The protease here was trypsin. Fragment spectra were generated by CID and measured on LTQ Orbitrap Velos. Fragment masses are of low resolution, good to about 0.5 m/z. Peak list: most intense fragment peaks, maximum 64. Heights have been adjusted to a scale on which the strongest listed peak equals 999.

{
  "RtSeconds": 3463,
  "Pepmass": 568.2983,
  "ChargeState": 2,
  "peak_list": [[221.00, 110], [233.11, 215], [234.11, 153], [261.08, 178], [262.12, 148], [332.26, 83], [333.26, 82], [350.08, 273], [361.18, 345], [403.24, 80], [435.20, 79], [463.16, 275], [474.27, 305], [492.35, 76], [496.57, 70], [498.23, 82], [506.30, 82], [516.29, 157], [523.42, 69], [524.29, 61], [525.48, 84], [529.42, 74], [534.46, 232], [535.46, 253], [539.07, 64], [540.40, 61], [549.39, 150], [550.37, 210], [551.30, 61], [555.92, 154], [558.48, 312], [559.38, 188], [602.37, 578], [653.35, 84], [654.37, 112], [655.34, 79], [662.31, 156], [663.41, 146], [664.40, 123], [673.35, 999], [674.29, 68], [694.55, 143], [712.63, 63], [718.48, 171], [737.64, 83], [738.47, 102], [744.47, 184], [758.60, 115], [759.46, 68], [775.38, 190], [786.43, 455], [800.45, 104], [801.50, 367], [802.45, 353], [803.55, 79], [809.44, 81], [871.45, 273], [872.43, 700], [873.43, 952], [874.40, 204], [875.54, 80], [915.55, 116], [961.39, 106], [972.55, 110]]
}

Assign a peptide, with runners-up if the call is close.
YGELAQIWR - 0.99

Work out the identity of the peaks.
673.35 [y5]; 602.37 [y4]; 786.43 [y6]; 361.18 [y2]; 474.27 [y3]; 463.16 [b4]; 350.08 [b3]; 775.38 [b7]; 516.29 [b5-H2O]; 662.31 [b6]; 915.55 [y7]; 972.55 [y8]; 221.00 [b2]; 961.39 [b8]; 435.20 [a4]; 674.29 [y5 isotope]

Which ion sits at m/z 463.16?
The m/z 463.16 peak is b4, meaning the first 4 residues (YGEL), charge 1+.

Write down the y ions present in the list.
y2, y3, y4, y5, y6, y7 and y8.

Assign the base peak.
What appears at m/z 673.35 is y5, namely the last 5 residues (AQIWR), charge 1+.

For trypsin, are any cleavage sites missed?
Zero missed sites.